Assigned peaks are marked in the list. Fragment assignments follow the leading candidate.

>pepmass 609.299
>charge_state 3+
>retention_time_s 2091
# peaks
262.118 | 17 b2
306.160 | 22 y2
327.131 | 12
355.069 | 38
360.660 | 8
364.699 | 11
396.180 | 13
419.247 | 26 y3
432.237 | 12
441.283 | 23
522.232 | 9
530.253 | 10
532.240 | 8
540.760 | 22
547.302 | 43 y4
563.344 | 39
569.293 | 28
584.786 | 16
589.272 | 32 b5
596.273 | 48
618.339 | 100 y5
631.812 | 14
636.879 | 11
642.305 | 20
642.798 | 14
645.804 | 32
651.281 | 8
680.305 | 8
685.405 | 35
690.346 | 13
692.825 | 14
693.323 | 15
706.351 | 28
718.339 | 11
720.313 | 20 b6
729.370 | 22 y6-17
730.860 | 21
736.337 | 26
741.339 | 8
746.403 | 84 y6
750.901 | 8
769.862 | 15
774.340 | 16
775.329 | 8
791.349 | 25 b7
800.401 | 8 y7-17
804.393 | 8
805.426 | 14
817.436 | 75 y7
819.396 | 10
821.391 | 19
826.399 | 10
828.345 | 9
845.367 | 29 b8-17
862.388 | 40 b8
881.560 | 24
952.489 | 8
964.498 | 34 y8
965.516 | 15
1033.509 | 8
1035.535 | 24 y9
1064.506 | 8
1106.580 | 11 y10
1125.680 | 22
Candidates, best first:
#1 FNAQQMAAFAQAQLMR	99%
Cleavages seen: 11 of 15 | Protein match: Uncharacterized protein (MXAN_4835, Q1D2X7) | Protein positions: 171-186 | Taxon: Myxococcus xanthus | Measured neutral mass: 1824.875 Da | Residues whose order the peaks leave open: F1-N2, A3-Q5, M15-R16
Probably mixed in: NKDFTDRDAQVLGLSTDSEFVHHAWR, charge 5, m/z 609.70; its peaks: 432.237 y3; 569.293 y4; 706.351 y5; 805.426 y6; 952.489 y7

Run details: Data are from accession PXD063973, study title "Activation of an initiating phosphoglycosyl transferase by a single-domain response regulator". The sample material stems from Myxococcus xanthus DK 1622. Experimental condition: strain: DK1622 background; material: cells. Peptides were generated by digestion with trypsin. MS2 spectra: HCD, acquired on Orbitrap Exploris 480.